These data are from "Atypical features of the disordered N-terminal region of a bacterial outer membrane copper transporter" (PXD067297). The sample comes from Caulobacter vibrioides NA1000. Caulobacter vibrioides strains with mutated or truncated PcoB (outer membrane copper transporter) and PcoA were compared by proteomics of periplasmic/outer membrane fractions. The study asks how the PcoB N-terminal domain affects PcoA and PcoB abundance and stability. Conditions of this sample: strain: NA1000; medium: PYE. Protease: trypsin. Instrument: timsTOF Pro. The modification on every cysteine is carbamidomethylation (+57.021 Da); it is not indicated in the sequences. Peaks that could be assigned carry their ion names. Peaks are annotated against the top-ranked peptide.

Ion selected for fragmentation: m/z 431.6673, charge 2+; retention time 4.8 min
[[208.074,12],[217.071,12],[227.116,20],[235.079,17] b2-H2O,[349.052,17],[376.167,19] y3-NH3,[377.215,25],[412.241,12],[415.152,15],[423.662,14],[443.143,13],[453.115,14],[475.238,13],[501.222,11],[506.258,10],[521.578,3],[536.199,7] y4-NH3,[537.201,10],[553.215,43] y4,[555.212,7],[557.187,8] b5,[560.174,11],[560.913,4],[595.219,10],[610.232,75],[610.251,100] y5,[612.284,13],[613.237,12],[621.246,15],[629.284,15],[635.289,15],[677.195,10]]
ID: DHGCSMR, probability 90%
Intensity explained: 34%
Protein: 4-hydroxy-3-methylbut-2-en-1-yl diphosphate synthase (flavodoxin) (ispG, Q9A9W0)
Protein positions: 134-140
Precursor neutral mass: 861.320 Da
Stretches of unproven order: D1-H2, C4-S5, M6-R7